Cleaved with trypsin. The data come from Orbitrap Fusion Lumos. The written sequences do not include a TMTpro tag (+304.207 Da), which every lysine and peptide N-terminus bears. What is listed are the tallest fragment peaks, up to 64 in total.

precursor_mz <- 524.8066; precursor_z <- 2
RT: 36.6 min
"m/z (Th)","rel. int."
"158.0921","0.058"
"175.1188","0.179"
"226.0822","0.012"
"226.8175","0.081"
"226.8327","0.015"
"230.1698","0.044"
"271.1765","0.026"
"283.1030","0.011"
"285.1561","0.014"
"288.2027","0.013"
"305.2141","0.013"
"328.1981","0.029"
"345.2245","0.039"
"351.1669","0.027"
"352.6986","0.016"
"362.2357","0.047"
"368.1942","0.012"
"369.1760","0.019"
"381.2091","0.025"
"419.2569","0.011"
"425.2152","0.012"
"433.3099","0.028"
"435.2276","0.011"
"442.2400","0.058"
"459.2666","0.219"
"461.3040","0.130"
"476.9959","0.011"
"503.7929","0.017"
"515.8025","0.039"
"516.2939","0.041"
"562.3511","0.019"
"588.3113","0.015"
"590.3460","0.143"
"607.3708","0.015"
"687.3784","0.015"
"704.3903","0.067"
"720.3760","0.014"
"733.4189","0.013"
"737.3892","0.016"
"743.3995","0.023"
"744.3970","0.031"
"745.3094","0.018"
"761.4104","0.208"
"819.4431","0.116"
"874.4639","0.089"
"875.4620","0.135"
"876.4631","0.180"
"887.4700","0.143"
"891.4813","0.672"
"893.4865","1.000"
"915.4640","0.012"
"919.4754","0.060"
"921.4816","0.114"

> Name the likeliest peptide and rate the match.
1) GVENGLR (confidence 0.99)

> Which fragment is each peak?
158.0921 [y_1-NH3]; 175.1188 [y_1]; 271.1765 [y_2-NH3]; 285.1561 [internal NGL]; 288.2027 [y_2]; 305.2141 [intact tag]; 328.1981 [y_3-NH3]; 345.2245 [y_3]; 362.2357 [b_1]; 433.3099 [a_2]; 442.2400 [y_4-NH3]; 459.2666 [y_4]; 461.3040 [b_2]; 515.8025 [p-H2O^2]; 516.2939 [p-NH3^2]; 562.3511 [a_3]; 588.3113 [y_5]; 590.3460 [b_3]; 687.3784 [y_6]; 704.3903 [b_4]; 733.4189 [a_5]; 743.3995 [b_5-H2O]; 761.4104 [b_5]

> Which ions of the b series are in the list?
b1, b2, b3, b4 and b5.

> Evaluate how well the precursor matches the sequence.
Theory gives m/z 524.8072; the error is then -1.0 ppm.

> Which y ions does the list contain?
y1, y2, y3, y4, y5 and y6.

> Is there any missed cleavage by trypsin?
Missed cleavages: none.